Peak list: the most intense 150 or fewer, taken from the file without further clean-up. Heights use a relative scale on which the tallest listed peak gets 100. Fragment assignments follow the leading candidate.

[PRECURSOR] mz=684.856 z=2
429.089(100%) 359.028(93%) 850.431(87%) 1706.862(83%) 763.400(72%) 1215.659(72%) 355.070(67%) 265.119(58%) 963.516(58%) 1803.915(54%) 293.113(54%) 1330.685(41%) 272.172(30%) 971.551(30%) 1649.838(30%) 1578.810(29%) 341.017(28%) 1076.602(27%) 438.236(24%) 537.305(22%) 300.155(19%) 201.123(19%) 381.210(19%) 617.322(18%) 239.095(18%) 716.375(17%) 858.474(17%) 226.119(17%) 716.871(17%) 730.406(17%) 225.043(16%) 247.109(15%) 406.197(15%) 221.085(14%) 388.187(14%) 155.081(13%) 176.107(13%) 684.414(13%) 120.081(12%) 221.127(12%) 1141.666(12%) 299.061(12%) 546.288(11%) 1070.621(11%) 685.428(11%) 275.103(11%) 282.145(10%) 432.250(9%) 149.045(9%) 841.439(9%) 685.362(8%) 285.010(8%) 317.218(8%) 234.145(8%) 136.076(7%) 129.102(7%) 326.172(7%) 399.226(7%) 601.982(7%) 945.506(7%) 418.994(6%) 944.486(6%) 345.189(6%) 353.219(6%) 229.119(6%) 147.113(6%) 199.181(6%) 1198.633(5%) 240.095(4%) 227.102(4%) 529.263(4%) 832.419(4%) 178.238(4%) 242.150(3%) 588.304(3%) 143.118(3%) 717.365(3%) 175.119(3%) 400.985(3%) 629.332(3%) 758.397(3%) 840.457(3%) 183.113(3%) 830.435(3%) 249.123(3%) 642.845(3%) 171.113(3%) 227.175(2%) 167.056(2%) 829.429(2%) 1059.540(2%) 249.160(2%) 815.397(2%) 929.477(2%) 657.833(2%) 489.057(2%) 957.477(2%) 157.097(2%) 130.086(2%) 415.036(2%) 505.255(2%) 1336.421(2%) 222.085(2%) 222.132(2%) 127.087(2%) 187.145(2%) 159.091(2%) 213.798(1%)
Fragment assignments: 147.11 y1 | 234.15 y2 | 381.21 y3 | 438.24 y4 | 537.31 y5 | 763.40 y7 | 850.43 y8 | 963.52 y9 | 1076.60 y10 | 293.11 b2 | 406.20 b3 | 129.10 y1-H2O | 130.09 y1-NH3 | 945.51 y9-H2O | 275.10 b2-H2O | 388.19 b3-H2O | 588.30 b5-H2O | 265.12 a2 | 326.17 int(PEV) | 120.08 F immonium | 136.08 Y immonium
Possible peptides: {"EYLLSPEVGFSK": "very high, 99%"}
Chemical formula: C64H97N13O20
Matched intensity: 30%
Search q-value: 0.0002
Observed mass: 1367.697 Da
Order taken from the database: E1-Y2, P6-E7

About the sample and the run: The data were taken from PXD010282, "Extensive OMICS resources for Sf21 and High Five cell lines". The study's record names Spodoptera frugiperda and Trichoplusia ni. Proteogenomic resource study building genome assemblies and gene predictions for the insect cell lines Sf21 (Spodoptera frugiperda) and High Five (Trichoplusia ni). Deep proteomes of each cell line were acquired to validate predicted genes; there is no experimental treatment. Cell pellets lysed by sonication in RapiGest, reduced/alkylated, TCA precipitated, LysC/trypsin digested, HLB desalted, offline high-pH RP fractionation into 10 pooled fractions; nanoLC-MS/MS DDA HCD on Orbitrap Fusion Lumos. Conditions of this sample: strain: High Five; material: cells; extract: tryptic peptides, high pH reversed-phase prefractionated; method: MaxQuant Andromeda peak list, HCD FTMS. Peptides were produced with trypsin as the protease. Processing: isotope clusters collapsed and converted to charge 1; other peaks left as measured.